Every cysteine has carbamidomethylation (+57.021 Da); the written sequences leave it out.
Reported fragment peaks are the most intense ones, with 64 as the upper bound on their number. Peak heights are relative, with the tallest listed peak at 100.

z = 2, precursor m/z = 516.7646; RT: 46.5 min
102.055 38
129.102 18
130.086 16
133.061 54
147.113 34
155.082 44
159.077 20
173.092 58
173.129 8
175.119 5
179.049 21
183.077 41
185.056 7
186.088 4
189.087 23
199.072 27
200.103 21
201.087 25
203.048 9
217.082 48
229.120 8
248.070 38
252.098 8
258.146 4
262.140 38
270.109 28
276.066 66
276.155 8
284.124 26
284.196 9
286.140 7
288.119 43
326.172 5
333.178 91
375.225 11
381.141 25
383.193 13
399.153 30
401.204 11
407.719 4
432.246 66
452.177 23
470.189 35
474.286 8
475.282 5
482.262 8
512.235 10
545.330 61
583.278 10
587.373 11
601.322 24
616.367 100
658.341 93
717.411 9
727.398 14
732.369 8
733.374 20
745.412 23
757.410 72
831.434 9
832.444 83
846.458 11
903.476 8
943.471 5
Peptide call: EASEALVADK
How sure: 99%
Precursor error: +1.1 ppm
Share of listed intensity explained: 59%
Cleavages seen: 9 of 9
Measured neutral mass: 1031.515 Da
Assignments:
102.055,a1
129.102,y1-H2O
130.086,y1-NH3
147.113,y1
159.077,int. AS
173.092,a2
183.077,b2-H2O
189.087,int. SE-CO
199.072,int. SE-H2O
201.087,b2
217.082,int. SE
262.140,y2
270.109,b3-H2O
284.196,int. ALV
286.140,int. VAD
288.119,b3
333.178,y3
399.153,b4-H2O
401.204,int. SEAL
407.719,y8-H2O(2+)
432.246,y4
470.189,b5-H2O
545.330,y5
583.278,b6-H2O
616.367,y6
727.398,y7-H2O
745.412,y7
832.444,y8
903.476,y9

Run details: Experimental condition: organism: Gallus gallus; fraction: high-pH fraction 7. Proteolysis: trypsin. Peptides were fragmented with HCD and the spectra were recorded on Q Exactive.